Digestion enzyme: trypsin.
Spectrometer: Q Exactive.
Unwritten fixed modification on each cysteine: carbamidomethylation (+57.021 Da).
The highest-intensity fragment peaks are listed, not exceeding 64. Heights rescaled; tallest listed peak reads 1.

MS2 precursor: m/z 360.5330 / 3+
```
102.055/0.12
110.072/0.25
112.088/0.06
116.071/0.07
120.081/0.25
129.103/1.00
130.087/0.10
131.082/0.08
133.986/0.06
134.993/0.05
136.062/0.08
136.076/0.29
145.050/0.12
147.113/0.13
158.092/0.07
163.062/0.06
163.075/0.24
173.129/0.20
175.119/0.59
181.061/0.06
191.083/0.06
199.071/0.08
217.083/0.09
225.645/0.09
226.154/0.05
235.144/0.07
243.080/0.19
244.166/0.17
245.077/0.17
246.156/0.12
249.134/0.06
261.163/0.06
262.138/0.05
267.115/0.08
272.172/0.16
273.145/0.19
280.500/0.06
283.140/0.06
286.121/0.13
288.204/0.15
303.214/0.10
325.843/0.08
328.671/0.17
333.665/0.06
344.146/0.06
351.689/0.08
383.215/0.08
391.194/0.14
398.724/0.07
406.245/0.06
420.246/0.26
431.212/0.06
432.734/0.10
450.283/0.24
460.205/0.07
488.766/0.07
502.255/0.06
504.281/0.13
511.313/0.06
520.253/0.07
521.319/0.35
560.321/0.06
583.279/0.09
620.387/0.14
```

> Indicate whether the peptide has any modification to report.
No, nothing to report.

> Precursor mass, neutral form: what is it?
Multiplying (m/z − 1.00728) by 3 gives a neutral mass of 1078.577 Da.

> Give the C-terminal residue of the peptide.
Arginine [R].

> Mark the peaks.
mz,ion
175.12,y1
303.21,y2
450.28,y3
225.65,y3 2+
521.32,y4
261.16,y4 2+
620.39,y5
432.73,y7 2+
460.21,b4
158.09,y1-NH3
344.15,internal DEV
102.06,imm(E)
112.09,imm(R-NH3)
120.08,imm(F)

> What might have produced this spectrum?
{"SKDEVAFKR": 0.99}

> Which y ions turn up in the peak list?
y1, y2, y3, y4, y5 and y7.

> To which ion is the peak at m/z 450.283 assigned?
For m/z 450.283, the assignment is y3: the last 3 residues (FKR), charge 1+.